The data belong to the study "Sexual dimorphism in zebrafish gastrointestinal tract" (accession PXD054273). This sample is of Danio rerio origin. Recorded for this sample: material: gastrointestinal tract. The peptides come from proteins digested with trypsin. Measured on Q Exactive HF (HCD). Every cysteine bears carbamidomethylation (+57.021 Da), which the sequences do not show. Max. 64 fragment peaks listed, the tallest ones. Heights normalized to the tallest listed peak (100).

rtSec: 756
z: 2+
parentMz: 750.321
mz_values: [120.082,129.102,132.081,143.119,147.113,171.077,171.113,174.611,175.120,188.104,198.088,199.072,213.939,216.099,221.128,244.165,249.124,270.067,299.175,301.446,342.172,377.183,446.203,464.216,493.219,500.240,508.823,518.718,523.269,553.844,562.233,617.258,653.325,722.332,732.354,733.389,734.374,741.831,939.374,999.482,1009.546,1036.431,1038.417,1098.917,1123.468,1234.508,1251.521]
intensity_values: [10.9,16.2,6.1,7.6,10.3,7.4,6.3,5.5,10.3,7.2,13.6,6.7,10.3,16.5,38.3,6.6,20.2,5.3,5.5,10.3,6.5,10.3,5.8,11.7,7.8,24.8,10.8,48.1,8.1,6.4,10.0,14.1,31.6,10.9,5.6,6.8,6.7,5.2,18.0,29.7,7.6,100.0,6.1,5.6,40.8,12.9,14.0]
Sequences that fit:
1. TFQSPGCQTTCGR | 0.99
PTMs: only the fixed ones
Cleavages seen: 7 of 12
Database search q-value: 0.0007
Protein's organism: Danio rerio
Stretches of unproven order: T1-F2, G6-C7, Q8-T9, T10-G12
Peak identities:
120.08: immonium F
175.12: y1
188.10: int QS-CO
198.09: int QS-H2O
216.10: int QS
221.13: a2
249.12: b2
377.18: b3
446.20: b4-H2O
464.22: b4
493.22: y4
518.72: y9++
562.23: y10++
617.26: y11-H2O++
722.33: y6
939.37: y8
1036.43: y9
1123.47: y10
1234.51: y11-NH3
1251.52: y11